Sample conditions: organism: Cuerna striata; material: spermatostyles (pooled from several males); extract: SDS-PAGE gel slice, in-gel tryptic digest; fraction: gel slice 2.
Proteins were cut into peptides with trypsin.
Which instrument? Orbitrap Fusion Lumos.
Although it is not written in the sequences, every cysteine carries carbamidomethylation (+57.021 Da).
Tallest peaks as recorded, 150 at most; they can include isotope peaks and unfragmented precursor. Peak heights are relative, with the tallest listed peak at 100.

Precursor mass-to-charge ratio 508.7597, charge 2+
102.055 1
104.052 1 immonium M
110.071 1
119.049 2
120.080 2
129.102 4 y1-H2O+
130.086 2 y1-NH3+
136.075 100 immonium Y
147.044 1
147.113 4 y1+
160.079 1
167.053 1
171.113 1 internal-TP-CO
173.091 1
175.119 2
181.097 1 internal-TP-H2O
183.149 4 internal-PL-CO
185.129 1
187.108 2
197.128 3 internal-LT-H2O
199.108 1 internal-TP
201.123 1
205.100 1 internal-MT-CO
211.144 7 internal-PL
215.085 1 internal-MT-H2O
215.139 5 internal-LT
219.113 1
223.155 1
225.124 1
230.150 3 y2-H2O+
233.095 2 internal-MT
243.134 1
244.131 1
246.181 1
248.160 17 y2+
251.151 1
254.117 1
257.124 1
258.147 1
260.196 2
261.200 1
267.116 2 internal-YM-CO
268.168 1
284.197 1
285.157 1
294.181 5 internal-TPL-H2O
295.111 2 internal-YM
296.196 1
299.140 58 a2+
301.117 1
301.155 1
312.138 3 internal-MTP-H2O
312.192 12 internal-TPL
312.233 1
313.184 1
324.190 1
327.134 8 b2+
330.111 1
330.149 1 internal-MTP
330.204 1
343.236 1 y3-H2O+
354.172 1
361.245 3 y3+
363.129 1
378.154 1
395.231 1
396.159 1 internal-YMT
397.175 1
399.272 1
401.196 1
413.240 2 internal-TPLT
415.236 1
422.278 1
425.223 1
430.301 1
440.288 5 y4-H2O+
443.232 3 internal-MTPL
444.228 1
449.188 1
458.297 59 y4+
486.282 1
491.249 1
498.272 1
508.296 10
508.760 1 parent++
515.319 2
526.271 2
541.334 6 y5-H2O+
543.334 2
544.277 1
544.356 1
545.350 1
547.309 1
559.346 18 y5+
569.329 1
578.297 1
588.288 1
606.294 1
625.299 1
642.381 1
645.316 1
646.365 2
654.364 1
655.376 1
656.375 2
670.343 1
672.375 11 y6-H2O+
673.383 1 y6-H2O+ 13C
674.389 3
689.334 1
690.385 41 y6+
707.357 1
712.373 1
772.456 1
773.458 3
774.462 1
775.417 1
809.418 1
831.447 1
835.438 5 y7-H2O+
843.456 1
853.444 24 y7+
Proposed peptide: YYMTPLTK
Match confidence: 99%
Also possible: nothing close
Mass error: -0.0 ppm
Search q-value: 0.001
Protein match: Uncharacterized protein (g.10496, A0A1B6FNT3)